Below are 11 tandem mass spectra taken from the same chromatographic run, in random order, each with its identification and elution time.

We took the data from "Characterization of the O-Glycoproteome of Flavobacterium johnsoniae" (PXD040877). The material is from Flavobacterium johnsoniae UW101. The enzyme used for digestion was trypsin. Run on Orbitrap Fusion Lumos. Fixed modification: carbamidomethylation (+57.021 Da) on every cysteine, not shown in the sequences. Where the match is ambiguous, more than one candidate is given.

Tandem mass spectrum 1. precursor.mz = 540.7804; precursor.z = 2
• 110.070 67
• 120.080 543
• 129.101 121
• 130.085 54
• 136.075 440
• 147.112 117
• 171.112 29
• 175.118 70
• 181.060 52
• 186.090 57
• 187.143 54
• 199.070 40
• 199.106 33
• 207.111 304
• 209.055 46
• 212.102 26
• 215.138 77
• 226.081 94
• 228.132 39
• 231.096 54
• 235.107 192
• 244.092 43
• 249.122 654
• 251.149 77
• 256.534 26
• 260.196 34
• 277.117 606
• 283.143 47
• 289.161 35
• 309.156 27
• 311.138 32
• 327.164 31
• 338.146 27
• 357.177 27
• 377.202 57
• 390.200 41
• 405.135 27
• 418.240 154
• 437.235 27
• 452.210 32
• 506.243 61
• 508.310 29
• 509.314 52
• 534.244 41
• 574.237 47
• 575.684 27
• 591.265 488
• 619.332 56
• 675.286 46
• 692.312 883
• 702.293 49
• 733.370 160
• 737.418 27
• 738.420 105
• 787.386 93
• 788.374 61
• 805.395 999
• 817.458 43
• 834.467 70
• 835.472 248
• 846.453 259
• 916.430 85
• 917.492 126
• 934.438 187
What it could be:
* YALNIETEK (0.99)
Assignments:
y1-H2O 129.101
y1-NH3 130.085
imm(Y) 136.075
y1 147.112
a2 207.111
b2 235.107
int. NIE 357.177
y3 377.202
y4 506.243
y5 619.332
y6 733.370
b7-H2O 787.386
b7-NH3 788.374
b7 805.395
y7 846.453
b8-H2O 916.430
y8 917.492
b8 934.438
Likely co-fragmented peptide: FELTGNMNR/2 at m/z 541.26, with y1 175.118, b2 277.117, y2 289.161, b3 390.200, y4 534.244, y5 591.265, y6 692.312
RT (min): 31.1

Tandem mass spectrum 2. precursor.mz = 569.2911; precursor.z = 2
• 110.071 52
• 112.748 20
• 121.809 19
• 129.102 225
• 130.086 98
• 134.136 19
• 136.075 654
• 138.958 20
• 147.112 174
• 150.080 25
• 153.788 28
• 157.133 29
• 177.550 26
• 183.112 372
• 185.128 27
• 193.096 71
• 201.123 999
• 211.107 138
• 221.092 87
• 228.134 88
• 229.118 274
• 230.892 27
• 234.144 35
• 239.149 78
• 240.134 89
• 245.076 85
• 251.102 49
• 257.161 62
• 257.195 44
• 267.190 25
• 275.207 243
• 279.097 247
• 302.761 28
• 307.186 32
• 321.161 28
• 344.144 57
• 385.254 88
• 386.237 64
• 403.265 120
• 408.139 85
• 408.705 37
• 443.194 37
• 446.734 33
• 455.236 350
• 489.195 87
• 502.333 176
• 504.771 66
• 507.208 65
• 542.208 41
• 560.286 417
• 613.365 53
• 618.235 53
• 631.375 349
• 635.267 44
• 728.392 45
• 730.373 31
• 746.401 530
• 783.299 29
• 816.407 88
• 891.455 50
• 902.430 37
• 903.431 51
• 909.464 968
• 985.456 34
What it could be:
* EVYDEVQKK (0.99)
Assignments:
y1-H2O 129.102
y1-NH3 130.086
imm(Y) 136.075
y1 147.112
a2 201.123
b2-H2O 211.107
int. VQ 228.134
b2 229.118
int. DE 245.076
int. YD-CO 251.102
int. QK 257.161
y2-H2O 257.195
y2 275.207
int. YD 279.097
y5-H2O++ 307.186
int. DEV 344.144
y3-H2O 385.254
y3-NH3 386.237
y3 403.265
int. YDE 408.139
y7++ 455.236
b4-H2O 489.195
y4 502.333
y8++ 504.771
b4 507.208
precursor-H2O++ 560.286
y5-H2O 613.365
b5-H2O 618.235
y5 631.375
y6-H2O 728.392
y6 746.401
y7-H2O 891.455
y7 909.464
RT (min): 21.2

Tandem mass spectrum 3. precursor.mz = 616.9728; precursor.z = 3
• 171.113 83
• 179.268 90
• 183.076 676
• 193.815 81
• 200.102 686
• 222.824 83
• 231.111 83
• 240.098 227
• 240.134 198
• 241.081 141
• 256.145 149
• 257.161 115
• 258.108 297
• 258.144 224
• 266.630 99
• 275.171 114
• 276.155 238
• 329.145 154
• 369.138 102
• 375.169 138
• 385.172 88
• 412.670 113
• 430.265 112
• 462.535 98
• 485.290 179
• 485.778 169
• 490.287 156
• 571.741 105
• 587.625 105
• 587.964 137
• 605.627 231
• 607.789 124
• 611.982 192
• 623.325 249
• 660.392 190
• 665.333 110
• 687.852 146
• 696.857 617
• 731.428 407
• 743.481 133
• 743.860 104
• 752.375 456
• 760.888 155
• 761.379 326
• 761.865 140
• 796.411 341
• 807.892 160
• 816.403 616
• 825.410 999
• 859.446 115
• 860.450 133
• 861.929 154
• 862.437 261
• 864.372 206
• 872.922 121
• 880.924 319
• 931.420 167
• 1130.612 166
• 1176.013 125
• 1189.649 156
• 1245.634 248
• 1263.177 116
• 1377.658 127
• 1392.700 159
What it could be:
* AQEQFDEEEARKLQK (0.99)
Assignments:
b2-NH3 183.076
b2 200.102
int. QE-H2O 240.098
y2-H2O 257.161
int. QE 258.108
y2-NH3 258.144
y2 275.171
b3 329.145
y10++ 623.325
y11-H2O++ 687.852
y11++ 696.857
y6 743.481
y12-NH3++ 752.375
y12++ 760.888
y13-H2O++ 816.403
y13++ 825.410
y14-NH3++ 880.924
y9 1130.612
y10 1245.634
y11 1392.700
RT (min): 24.5

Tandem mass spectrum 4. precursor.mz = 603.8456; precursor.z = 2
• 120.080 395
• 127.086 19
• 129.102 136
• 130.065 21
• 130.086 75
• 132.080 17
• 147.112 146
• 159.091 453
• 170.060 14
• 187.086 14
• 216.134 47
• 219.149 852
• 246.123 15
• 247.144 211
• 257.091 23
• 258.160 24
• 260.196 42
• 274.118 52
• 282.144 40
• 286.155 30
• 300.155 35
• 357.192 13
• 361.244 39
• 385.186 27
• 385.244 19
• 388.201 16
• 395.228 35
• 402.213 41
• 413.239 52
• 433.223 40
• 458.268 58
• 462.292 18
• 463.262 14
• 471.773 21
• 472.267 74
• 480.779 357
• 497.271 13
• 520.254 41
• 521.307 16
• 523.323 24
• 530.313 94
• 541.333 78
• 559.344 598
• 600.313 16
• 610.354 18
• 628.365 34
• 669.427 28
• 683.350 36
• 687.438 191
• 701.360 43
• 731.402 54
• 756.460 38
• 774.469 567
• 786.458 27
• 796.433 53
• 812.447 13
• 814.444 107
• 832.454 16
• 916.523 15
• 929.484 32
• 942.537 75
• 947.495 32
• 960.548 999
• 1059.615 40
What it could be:
* FVWSKPTTIK (0.99)
Assignments:
imm(F) 120.080
y1-H2O 129.102
y1-NH3 130.086
y1 147.112
imm(W) 159.091
int. SK 216.134
a2 219.149
int. WS-CO 246.123
b2 247.144
int. VW-CO 258.160
y2 260.196
int. WS 274.118
int. PTT-H2O 282.144
int. VW 286.155
int. PTT 300.155
y3 361.244
int. WSK 402.213
int. PTTI 413.239
b3 433.223
y4 462.292
y8-H2O++ 471.773
y8-NH3++ 472.267
y8++ 480.779
b4 520.254
y9-H2O++ 521.307
y9++ 530.313
y5-H2O 541.333
y5 559.344
y6-H2O 669.427
y6 687.438
y7-H2O 756.460
y7 774.469
b8-H2O 929.484
y8-H2O 942.537
b8 947.495
y8 960.548
y9 1059.615
RT (min): 30.1

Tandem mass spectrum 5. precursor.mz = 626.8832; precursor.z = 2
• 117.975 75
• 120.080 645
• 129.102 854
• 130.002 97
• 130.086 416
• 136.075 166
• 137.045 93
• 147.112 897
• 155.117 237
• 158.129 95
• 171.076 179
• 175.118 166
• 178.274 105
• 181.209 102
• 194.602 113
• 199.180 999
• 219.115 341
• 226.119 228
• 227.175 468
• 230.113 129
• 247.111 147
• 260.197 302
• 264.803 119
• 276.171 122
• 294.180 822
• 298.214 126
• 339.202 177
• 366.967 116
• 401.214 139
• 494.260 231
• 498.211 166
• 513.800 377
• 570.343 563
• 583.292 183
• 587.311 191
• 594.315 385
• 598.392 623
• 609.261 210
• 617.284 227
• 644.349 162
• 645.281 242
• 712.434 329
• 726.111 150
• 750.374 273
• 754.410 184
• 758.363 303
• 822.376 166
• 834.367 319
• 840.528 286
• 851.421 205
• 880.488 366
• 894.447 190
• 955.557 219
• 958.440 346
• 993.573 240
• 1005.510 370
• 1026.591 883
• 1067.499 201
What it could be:
* ILADKNPGALLK (0.99)
Assignments:
y1-H2O 129.102
y1-NH3 130.086
y1 147.112
a2 199.180
int. PGA 226.119
b2 227.175
y2 260.197
b3 298.214
int. PGAL 339.202
y10++ 513.800
y11++ 570.343
y6 598.392
y7 712.434
y8 840.528
b9 880.488
y9 955.557
b10 993.573
y10 1026.591
RT (min): 30.5

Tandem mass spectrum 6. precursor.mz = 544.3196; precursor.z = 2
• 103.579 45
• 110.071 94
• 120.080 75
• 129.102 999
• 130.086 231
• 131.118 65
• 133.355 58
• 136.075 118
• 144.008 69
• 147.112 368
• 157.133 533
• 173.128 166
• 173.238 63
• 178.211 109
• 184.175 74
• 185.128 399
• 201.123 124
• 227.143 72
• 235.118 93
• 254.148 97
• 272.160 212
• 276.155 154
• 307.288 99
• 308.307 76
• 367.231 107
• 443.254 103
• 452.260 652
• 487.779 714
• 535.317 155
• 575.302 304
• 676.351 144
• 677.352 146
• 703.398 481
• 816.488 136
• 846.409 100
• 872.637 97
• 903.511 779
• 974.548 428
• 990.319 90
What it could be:
* IASLKAEVEK (0.99)
Assignments:
y1-H2O 129.102
y1-NH3 130.086
y1 147.112
a2 157.133
int. SL-CO 173.128
b2 185.128
int. SL 201.123
b3-H2O 254.148
b3 272.160
y2 276.155
b4-H2O 367.231
y8-H2O++ 443.254
y8++ 452.260
y9++ 487.779
precursor-H2O++ 535.317
y5 575.302
y6 703.398
y7 816.488
y8 903.511
y9 974.548
RT (min): 24.4

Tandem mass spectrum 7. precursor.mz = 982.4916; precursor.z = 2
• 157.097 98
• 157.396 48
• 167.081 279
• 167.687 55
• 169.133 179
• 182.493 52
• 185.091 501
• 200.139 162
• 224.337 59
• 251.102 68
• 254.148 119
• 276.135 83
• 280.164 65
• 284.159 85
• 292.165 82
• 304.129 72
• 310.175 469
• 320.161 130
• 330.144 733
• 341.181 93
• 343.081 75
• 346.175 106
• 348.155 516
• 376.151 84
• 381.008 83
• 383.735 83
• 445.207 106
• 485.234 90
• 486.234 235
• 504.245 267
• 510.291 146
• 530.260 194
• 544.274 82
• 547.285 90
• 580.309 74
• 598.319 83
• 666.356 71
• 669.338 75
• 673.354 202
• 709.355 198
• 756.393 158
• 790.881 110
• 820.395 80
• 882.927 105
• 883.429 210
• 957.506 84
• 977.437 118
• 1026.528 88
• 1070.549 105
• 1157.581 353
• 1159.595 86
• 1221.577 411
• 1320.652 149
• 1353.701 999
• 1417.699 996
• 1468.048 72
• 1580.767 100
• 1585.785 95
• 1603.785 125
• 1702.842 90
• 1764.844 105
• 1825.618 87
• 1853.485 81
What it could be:
* AKPSYPVSNSLM[+15.9949]YSIYK (0.99)
Assignments:
b2 200.139
b3-NH3 280.164
int. PVS 284.159
y2-H2O 292.165
y2 310.175
int. PSY-H2O 330.144
int. PSY 348.155
int. PSYP 445.207
int. PVSNS 485.234
y4 510.291
b5-NH3 530.260
int. PSYPV 544.274
b5 547.285
int. PVSNSL 598.319
y5 673.354
y12++ 709.355
y6-CH4SO 756.393
y13++ 790.881
y6 820.395
y15++ 882.927
y15++ 13C 883.429
y9-CH4SO 1070.549
y10-CH4SO 1157.581
y10 1221.577
y11 1320.652
y12-CH4SO 1353.701
y12 1417.699
y13 1580.767
y15 1764.844
RT (min): 33.7

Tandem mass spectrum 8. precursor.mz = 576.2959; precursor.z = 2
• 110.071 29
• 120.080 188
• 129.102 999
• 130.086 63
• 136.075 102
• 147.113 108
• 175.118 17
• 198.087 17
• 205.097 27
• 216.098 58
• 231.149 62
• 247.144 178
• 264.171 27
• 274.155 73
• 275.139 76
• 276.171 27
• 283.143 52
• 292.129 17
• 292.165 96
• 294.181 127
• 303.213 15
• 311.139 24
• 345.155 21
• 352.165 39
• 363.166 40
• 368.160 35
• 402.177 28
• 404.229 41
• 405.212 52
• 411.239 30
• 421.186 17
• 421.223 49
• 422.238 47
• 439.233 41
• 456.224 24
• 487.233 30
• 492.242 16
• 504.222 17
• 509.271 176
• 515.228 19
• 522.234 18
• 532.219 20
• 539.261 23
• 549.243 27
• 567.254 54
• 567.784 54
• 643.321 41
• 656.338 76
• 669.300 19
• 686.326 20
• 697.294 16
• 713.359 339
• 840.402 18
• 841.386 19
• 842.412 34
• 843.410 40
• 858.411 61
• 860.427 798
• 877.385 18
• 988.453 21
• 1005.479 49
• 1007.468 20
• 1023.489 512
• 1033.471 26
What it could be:
* KYFGFSQFK (0.99)
Assignments:
imm(F) 120.080
y1-H2O 129.102
y1-NH3 130.086
imm(Y) 136.075
y1 147.113
int. SQ-H2O 198.087
int. FG 205.097
int. SQ 216.098
a2 264.171
b2-H2O 274.155
b2-NH3 275.139
y2-H2O 276.171
int. YF-CO 283.143
int. GFS 292.129
b2 292.165
y2 294.181
int. YF 311.139
int. FSQ-H2O 345.155
int. FGF 352.165
int. FSQ 363.166
int. YFG 368.160
y3-H2O 404.229
y3-NH3 405.212
a3 411.239
b3-H2O 421.223
y3 422.238
b3 439.233
y4-NH3 492.242
y4 509.271
int. YFGF 515.228
precursor-NH3++ 567.784
b5 643.321
y5 656.338
y6 713.359
b7-H2O 840.402
b7-NH3 841.386
y7-H2O 842.412
b7 858.411
y7 860.427
b8-NH3 988.453
b8 1005.479
y8 1023.489
RT (min): 31.7

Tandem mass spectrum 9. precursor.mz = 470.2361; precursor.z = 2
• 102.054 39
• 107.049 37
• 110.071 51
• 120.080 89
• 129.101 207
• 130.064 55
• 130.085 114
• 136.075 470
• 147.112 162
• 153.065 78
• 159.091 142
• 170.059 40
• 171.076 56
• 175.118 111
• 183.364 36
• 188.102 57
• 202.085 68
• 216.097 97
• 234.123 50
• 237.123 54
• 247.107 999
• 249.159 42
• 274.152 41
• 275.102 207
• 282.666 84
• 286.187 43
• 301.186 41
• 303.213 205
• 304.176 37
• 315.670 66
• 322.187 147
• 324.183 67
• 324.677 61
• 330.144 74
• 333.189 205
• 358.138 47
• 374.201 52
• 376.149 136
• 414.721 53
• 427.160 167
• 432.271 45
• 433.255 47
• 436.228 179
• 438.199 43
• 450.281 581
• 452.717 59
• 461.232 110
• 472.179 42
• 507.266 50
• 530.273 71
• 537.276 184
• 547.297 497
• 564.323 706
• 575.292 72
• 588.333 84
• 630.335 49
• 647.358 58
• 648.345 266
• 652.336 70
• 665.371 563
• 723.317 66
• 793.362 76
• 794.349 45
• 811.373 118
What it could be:
* [-17.0265]-QYTNFRK (0.99)
Assignments:
imm(F) 120.080
y1-H2O 129.101
y1-NH3 130.085
imm(Y) 136.075
y1 147.112
int. TN-CO 188.102
int. TN 216.097
a2 247.107
y4-NH3++ 274.152
b2 275.102
y4++ 282.666
y2-NH3 286.187
y2 303.213
int. FR 304.176
y5-H2O++ 324.183
y5-NH3++ 324.677
y5++ 333.189
b3-H2O 358.138
b3 376.149
y6++ 414.721
y3-H2O 432.271
y3-NH3 433.255
y3 450.281
precursor-H2O++ 461.232
b4-H2O 472.179
y4-NH3 547.297
y4 564.323
y5-H2O 647.358
y5-NH3 648.345
y5 665.371
b6 793.362
RT (min): 25.8

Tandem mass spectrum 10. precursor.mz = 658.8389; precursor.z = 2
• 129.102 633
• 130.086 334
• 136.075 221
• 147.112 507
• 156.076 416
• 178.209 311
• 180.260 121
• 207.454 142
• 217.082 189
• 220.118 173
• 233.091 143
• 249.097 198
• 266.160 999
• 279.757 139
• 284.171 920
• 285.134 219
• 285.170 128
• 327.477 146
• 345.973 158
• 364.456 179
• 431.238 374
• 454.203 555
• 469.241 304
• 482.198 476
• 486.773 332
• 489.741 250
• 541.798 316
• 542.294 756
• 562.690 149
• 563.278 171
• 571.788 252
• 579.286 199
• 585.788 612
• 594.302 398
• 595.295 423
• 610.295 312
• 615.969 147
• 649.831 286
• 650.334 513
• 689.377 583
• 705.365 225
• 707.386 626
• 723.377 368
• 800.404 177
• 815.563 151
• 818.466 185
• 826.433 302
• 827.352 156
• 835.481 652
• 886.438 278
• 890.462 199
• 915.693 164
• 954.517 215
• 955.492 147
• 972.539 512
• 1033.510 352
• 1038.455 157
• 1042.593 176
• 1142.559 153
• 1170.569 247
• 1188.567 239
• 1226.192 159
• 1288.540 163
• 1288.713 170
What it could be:
* TDQHKLYFHK (0.99)
Assignments:
y1-H2O 129.102
y1-NH3 130.086
imm(Y) 136.075
y1 147.112
b2 217.082
y2-H2O 266.160
y2 284.171
int. FH 285.134
y3 431.238
a4 454.203
b4 482.198
y7++ 486.773
y8-NH3++ 542.294
b9++ 585.788
y4 594.302
b5 610.295
precursor-H2O++ 649.831
b6-H2O 705.365
y5 707.386
b6 723.377
y6 835.481
b7 886.438
y7 972.539
b8 1033.510
b9 1170.569
RT (min): 20.7

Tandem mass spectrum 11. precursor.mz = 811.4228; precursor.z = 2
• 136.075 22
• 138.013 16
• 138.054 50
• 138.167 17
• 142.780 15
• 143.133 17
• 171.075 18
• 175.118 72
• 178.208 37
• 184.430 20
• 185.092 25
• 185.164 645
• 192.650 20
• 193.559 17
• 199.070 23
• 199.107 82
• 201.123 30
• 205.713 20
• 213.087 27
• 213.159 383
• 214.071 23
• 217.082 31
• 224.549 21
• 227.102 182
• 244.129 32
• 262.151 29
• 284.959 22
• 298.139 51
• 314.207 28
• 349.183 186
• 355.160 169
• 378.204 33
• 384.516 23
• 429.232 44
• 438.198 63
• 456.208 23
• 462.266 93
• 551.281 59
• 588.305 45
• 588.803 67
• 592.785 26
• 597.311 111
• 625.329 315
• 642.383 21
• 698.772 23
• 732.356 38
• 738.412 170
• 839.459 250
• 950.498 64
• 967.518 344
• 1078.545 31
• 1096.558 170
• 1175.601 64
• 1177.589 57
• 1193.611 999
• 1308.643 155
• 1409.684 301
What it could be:
* LVTDPEQTIYISSR (0.99)
Assignments:
imm(Y) 136.075
y1 175.118
int. DP-CO 185.092
a2 185.164
int. TD-H2O 199.070
int. PE-CO 199.107
int. VT 201.123
int. DP 213.087
b2 213.159
int. TD 217.082
int. PE 227.102
y2 262.151
b3 314.207
y3 349.183
int. PEQ 355.160
int. TIY 378.204
b4 429.232
int. PEQT 456.208
y4 462.266
y10-H2O++ 588.305
y10-NH3++ 588.803
y10++ 597.311
y5 625.329
int. PEQTIY 732.356
y6 738.412
y7 839.459
y8-NH3 950.498
y8 967.518
y9-H2O 1078.545
y9 1096.558
y10-H2O 1175.601
y10 1193.611
y11 1308.643
y12 1409.684
RT (min): 38.0